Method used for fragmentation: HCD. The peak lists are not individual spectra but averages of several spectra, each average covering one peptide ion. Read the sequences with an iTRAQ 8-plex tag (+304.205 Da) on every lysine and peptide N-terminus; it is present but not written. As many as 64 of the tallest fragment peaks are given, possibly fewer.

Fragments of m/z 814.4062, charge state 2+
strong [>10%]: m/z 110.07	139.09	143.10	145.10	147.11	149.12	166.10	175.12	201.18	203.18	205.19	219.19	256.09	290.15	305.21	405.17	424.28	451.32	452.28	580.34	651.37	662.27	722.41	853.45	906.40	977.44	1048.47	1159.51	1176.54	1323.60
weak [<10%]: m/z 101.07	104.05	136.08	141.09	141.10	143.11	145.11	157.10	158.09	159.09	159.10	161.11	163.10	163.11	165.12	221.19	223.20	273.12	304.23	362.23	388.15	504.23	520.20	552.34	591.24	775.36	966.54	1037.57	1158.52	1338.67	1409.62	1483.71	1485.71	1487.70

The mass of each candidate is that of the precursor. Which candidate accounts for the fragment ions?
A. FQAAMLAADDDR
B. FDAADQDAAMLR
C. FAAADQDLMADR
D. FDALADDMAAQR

Answer: A
Ion matches (b and y): 19 for A, 3 for B, 5 for C and 3 for D.

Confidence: 99%
Identified fragments: 101.07 imm(Q), 104.05 imm(M), 158.09 y1-17, 175.12 y1, 273.12 y2-17, 290.15 y2, 305.21 intact tag, 388.15 y3-17, 405.17 y3, 424.28 a1, 452.28 b1, 520.20 y4, 552.34 a2, 580.34 b2, 591.24 y5, 651.37 b3, 662.27 y6, 722.41 b4, 775.36 y7, 853.45 b5, 906.40 y8, 966.54 b6, 977.44 y9, 1037.57 b7, 1048.47 y10, 1158.52 y11-18, 1159.51 y11-17, 1176.54 y11, 1338.67 b10